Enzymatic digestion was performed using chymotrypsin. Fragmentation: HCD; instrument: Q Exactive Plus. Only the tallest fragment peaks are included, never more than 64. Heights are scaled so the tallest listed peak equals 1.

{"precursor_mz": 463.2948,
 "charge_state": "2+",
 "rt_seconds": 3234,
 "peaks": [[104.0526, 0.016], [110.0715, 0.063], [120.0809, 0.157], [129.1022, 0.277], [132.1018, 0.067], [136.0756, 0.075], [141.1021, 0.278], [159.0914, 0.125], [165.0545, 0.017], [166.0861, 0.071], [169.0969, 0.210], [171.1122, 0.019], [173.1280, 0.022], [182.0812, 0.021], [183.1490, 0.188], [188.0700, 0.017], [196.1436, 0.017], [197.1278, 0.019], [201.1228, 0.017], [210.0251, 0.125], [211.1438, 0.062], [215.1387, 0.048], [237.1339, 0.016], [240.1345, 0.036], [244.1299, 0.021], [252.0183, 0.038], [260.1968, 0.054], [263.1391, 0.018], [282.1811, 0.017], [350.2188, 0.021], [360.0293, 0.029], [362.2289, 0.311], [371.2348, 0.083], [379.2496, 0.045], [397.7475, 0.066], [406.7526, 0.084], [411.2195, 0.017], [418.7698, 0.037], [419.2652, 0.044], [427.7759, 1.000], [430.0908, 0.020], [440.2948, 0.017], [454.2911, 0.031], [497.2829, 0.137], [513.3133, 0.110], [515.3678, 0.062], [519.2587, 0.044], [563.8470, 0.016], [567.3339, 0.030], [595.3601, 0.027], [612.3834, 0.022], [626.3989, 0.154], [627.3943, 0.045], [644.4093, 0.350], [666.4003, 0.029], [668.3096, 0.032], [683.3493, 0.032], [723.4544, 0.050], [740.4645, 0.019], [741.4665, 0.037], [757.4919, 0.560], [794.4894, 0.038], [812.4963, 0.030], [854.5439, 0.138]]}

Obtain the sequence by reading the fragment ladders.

Precursor record: m/z 463.2948 | charge 2+ | neutral mass 924.575 Da.

y ions read from the C-terminal end; the starting point is water plus a proton (19.018):
y1 132.1018: +113.0840 = L/I
y2 260.1968: +128.0950 = K
y4 515.3678: +255.1710 = a gap that may be R + V (this step gives no order)
y5 644.4093: +129.0415 = E
y6 757.4919: +113.0826 = L/I
y7 854.5439: +97.0520 = P
From the final y ion to the full peptide (MH+): 71.04 = A

b series, N-terminal end first, starting from the mass of a proton (1.007):
b2 169.0969: +168.0896 = a gap that may be A + P (this step gives no order)
b3 282.1811: +113.0842 = L/I
b4 411.2195: +129.0384 = E
b 794.4894: +383.2699 = an unassigned stretch
Last b ion to MH+ minus water: 113.08 = L/I

These steps get as far as APLE(255.1710 Da)KL, leaving the gaps open. I and L are not distinguished.

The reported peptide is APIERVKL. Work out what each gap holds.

- RV: calculated 255.170, observed 255.1710
Peptide mass: 924.576 Da (calculated).

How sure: firm
Fragment ions:
* 132.1018 = y1
* 141.1021 = a2
* 169.0969 = b2
* 183.1490 = int PI-CO
* 211.1438 = int PI
* 260.1968 = y2
* 282.1811 = b3
* 379.2496 = y6^2
* 397.7475 = b7^2
* 411.2195 = b4
* 418.7698 = y7-H2O^2
* 419.2652 = y7-NH3^2
* 427.7759 = y7^2
* 454.2911 = precursor-H2O^2
* 513.3133 = int ERVK
* 515.3678 = y4
* 595.3601 = int PIERV
* 626.3989 = y5-H2O
* 644.4093 = y5
* 723.4544 = int PIERVK
* 740.4645 = y6-NH3
* 757.4919 = y6
* 794.4894 = b7
* 854.5439 = y7